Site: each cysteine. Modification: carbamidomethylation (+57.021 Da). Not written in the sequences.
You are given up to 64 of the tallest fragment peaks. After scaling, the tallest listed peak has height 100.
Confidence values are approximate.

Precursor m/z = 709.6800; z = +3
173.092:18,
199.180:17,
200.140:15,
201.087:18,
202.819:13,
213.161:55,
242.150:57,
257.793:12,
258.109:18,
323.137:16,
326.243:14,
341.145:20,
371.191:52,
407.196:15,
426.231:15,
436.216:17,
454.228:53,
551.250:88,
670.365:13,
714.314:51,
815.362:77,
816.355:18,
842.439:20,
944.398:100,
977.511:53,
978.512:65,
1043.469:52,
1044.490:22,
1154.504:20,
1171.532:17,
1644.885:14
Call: EAASILQELQVETYGSMEK isolated at M+1
Confidence: 85%
Competing matches: EAASILQ(+0.98)ELQVETYGSMEK (confidence 5%)
The 1 Da shift has two readings: isotope or deamidation.
Modified residues: none
Theoretical neutral mass: 2125.0249 Da
Protein: 26S proteasome non-ATPase regulatory subunit 12 (PSMD12, O00232)
Location: 161-179
Taxon: Homo sapiens
Measured neutral mass: 2126.018 Da (M+1 peak)
Residues the ladder does not order: E1-A2, A3-L9, G15-S16, M17-K19
Assignments for the leading candidate: 944.40 is y8, 551.25 is y5, 815.36 is y7, 242.15 is internal-LQ, 454.23 is b5-18, 1043.47 is y9, 371.19 is internal-LQE, 714.31 is y6, 341.15 is b4-18, 1154.50 is y10-17, 173.09 is a2, 258.11 is internal-QE, 201.09 is b2, 1171.53 is y10, 407.20 is y3

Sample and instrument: Organism: Homo sapiens. Protease for the digest: trypsin. Method used for fragmentation: HCD.